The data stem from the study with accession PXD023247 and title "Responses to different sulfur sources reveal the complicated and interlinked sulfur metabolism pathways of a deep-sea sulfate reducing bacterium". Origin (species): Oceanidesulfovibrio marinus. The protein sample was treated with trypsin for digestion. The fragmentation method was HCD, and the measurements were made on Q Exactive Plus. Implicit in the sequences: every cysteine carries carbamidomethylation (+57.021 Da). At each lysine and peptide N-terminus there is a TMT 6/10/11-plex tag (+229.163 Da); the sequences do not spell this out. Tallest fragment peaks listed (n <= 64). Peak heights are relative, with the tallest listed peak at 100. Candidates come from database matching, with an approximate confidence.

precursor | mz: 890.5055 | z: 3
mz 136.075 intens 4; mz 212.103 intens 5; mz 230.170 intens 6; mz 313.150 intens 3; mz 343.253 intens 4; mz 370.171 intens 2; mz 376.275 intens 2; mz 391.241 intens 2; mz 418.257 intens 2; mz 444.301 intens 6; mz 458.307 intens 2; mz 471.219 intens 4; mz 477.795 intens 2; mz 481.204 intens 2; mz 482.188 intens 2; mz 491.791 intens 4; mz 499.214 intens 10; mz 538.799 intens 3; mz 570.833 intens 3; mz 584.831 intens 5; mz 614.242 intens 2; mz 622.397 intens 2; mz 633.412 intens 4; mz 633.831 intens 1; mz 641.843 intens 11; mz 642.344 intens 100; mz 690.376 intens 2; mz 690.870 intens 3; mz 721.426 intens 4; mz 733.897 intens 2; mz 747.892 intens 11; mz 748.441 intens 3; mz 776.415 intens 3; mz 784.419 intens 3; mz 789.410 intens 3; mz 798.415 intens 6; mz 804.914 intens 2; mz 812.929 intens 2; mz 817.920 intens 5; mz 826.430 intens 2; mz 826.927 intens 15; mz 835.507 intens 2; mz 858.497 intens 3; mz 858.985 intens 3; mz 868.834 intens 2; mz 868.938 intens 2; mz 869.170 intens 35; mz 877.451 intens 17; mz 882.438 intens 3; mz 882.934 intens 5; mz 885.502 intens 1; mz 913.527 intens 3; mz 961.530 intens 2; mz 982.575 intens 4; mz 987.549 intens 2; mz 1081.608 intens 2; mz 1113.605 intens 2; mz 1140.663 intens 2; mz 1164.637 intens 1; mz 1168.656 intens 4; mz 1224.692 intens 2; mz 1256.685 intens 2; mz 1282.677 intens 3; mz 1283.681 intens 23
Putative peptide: LTPM[Oxidation]GPGISELRPVLDN[Deamidated]LSGK (confidence 50%); or LTPMGP[Oxidation]GISELRPVLDN[Deamidated]LSGK (confidence 5%)
Precursor neutral mass: 2668.495 Da
Fragment annotation under the best match: 869.170 prec-CH4SO+++; 444.301 b2+; 230.170 tag ion; 343.253 b1+; 721.426 y11++; 633.412 y4+; 748.441 y5+; 776.415 y20+++; 1113.605 y19++; 1081.608 y19-CH4SO++; 376.275 y1+; 961.530 b16++; 1164.637 b10-CH4SO+